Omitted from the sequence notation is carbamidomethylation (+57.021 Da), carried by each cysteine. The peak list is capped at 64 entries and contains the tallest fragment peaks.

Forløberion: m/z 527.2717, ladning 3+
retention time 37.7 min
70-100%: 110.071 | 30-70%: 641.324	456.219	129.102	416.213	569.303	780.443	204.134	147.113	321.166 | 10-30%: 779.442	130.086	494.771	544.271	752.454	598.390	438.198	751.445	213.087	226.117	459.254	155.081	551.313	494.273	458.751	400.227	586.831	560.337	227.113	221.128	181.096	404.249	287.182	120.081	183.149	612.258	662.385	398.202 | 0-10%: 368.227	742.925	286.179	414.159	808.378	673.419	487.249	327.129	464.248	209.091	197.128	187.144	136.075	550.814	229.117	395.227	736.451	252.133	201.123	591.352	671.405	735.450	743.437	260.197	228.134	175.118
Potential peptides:
  SPDNPTLTLPGAPDGK (99%)
Molecular formula: C68H110N18O25
Error: +2.7 ppm
Share of listed intensity explained: 35%
Bond coverage: 8 of 15
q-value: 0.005
Precursor neutral mass: 1578.793 Da
Peak identities:
| m/z | ion |
|---|---|
| 147.11 | y1 |
| 204.13 | y2 |
| 416.21 | y4 |
| 487.25 | y5 |
| 544.27 | y6 |
| 641.32 | y7 |
| 321.17 | y7(2+) |
| 414.16 | b4 |
| 612.26 | b6 |
| 129.10 | y1-18 |
| 130.09 | y1-17 |
| 398.20 | y4-18 |
| 808.38 | b8-18 |
| 226.12 | internal PGA |
| 327.13 | internal PDN |
| 438.20 | internal PGAPD |

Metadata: The peptides result from digestion with trypsin. Spectra were acquired by HCD fragmentation; the instrument was Q Exactive.